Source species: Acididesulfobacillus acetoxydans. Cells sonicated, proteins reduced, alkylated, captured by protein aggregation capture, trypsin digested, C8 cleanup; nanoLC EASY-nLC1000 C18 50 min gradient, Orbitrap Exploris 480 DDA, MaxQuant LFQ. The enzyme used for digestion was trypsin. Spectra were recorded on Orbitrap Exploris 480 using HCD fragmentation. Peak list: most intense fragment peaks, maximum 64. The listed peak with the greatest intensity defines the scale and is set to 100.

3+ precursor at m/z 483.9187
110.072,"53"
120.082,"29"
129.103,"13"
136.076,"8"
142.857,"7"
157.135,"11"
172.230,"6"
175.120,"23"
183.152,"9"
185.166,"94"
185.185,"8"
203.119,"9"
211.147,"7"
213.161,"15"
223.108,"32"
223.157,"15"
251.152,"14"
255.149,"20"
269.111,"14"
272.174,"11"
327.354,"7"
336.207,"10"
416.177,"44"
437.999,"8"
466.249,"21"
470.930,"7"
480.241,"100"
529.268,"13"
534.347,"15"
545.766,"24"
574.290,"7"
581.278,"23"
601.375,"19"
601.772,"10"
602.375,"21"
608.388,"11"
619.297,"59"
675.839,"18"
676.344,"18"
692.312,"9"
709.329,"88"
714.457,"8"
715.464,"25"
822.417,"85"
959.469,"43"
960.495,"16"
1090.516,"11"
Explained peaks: 175.120 -> y1+, 466.249 -> y4+, 581.278 -> y5+, 709.329 -> y6+, 822.417 -> y7+, 959.469 -> y8+, 480.241 -> y8++, 1090.516 -> y9+, 545.766 -> y9++, 619.297 -> y10++, 675.839 -> y11++, 213.161 -> b2+, 692.312 -> y6-NH3+, 185.166 -> a2+, 223.157 -> int. HI-CO, 251.152 -> int. HI, 269.111 -> int. MH, 416.177 -> int. FMH, 110.072 -> imm. H, 120.082 -> imm. F, 676.344 -> y11++ isotope
Suggested sequence: VIFMHIQDFSGR (near certain)
PTMs: none | Theoretical neutral mass: 1448.7235 Da | Matched intensity: 71% | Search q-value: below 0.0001 | Protein: Lysine--tRNA ligase (lysS, A0A8S0W1U6) | Protein positions: 66-77 | Order taken from the database: F9-G11